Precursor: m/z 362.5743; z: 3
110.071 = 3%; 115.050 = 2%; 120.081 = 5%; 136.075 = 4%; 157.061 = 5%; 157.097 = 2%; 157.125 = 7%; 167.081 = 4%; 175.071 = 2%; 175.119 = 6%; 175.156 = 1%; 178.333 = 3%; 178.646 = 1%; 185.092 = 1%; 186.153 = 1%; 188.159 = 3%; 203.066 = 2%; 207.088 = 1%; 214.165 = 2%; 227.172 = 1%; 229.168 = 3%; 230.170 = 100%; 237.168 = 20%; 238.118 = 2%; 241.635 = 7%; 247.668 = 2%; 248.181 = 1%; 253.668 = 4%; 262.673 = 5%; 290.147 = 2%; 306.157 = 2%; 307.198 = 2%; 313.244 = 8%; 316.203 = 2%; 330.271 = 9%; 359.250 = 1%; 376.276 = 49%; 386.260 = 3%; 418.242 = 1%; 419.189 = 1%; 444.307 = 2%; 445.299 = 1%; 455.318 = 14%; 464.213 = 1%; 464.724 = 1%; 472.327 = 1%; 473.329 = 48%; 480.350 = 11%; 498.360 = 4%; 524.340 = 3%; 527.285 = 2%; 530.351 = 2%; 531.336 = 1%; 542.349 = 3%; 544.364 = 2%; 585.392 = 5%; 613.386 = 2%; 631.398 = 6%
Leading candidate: [TMT6plex]-VGGLGPK[TMT6plex] (very likely)
Modified residues: a TMT 6/10/11-plex tag on the N-terminus and a TMT 6/10/11-plex tag on K7 | Elemental formula: C44[13C]8H90N10[15N]2O12 | Precursor mass error: +0.0 ppm | Intensity explained: 62% | Bonds covered: 4 of 6 | Protein match: Gamma-tubulin complex component 6 (TUBGCP6, Q96RT7) | Protein positions: 79-85 | Taxon: Homo sapiens
Fragment matches:
- 230.170: whole tag
- 237.168: y2²⁺
- 359.250: y1-NH3
- 376.276: y1
- 386.260: b2
- 455.318: y2-H2O
- 473.329: y2
- 530.351: y3
- 585.392: a5
- 613.386: b5

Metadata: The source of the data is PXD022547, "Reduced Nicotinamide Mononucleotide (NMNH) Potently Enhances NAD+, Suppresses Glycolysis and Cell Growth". The sample was obtained from Homo sapiens. The peptides result from digestion with trypsin. Recorded with HCD fragmentation (instrument: Orbitrap Fusion Lumos).